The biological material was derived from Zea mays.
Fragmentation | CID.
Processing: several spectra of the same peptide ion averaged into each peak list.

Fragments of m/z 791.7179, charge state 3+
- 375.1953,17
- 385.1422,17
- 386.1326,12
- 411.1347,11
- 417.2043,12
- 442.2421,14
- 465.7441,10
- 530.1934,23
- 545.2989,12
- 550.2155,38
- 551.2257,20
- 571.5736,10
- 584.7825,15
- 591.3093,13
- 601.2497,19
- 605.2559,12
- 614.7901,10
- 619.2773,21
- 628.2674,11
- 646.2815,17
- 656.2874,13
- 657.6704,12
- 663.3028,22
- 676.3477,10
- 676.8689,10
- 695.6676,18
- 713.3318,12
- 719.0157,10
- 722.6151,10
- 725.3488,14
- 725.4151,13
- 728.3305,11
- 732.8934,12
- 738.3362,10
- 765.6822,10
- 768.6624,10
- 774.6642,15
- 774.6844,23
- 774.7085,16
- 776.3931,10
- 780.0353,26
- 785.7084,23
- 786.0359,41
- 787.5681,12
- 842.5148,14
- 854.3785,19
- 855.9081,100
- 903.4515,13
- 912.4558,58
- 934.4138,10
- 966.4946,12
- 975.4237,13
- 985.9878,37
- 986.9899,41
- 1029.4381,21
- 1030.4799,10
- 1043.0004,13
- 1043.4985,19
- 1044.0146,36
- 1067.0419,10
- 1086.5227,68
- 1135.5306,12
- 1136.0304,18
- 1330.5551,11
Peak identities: 375.1953 = int NFL, 385.1422 = b(4)-H2O+, 386.1326 = b(4)-NH3+, 550.2155 = b(5)+, 551.2257 = b(5)+ M+1, 591.3093 = y(10)++, 646.2815 = b(6)-NH3+, 663.3028 = b(6)+, 676.3477 = y(12)++, 695.6676 = y(18)+++, 785.7084 = precursor-H2O+++, 786.0359 = precursor-NH3+++, 842.5148 = y(7)+, 855.9081 = y(15)++, 903.4515 = y(16)-H2O++, 912.4558 = y(16)++, 985.9878 = y(17)++, 1043.0004 = y(18)++, 1043.4985 = y(18)++ M+1, 1044.0146 = y(18)++ M+2, 1086.5227 = y(19)++
Top hit: NSSNFLN(deam)DEAVSHDPQILLMK
Certainty: probable
Runners-up: none
PTMs: deamidation on N7
Intensity explained: 50%
Bond coverage: 8 of 20